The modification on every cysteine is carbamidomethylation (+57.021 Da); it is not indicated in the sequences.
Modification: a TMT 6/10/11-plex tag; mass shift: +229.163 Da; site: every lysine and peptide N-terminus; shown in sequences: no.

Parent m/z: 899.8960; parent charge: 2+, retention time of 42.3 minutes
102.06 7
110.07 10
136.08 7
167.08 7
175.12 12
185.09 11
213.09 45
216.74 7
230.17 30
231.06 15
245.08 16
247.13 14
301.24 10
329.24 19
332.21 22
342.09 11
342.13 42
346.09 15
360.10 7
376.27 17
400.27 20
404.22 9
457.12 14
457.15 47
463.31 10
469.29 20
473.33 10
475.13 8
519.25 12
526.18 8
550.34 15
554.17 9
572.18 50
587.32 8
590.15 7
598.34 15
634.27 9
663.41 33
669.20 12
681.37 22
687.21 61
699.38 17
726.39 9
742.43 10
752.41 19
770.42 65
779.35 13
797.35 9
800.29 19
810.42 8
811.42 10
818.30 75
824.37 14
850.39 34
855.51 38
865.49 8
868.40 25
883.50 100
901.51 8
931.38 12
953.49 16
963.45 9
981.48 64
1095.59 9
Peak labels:
247.13  y2 +DL
818.30  y7
931.38  y8 +L
329.24  b1 +V
400.27  b2 +A
797.35  b5 +S[+79.9663]ET
868.40  b6 +A
981.48  b7 +L
800.29  y7-H2O
469.29  b3-H3PO4
598.34  b4-H3PO4
699.38  b5-H3PO4
779.35  b5-H2O
770.42  b6-H3PO4
850.39  b6-H2O
883.50  b7-H3PO4
1095.59  b9-H3PO4
301.24  a1
953.49  a7
185.09  PD-CO internal
213.09  PD internal
231.06  DD internal
245.08  DE internal
342.09  DED-H2O internal
342.13  PDE internal
346.09  DDD internal
360.10  DED internal
457.15  PDED internal
475.13  DEDD internal
572.18  PDEDD internal
687.21  PDEDDD internal
102.06  Imm-E
230.17  whole tag
Putative peptide: VAS[+79.9663]ETALPDEDDDL, firm
Calculated mass: 1797.7760 Da
Explained intensity: 70%
From protein: GTP-binding nuclear protein Ran (ran, P79735)
Protein's organism: Danio rerio
Neutral mass: 1797.777 Da

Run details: Origin (species): Danio rerio. Experimental condition: material: liver; extract: IMAC phosphopeptide enrichment; tmt mix: wild type and elovl6 knockout livers. Protease: trypsin. The instrument in this experiment was Q Exactive Plus; ions were fragmented by HCD.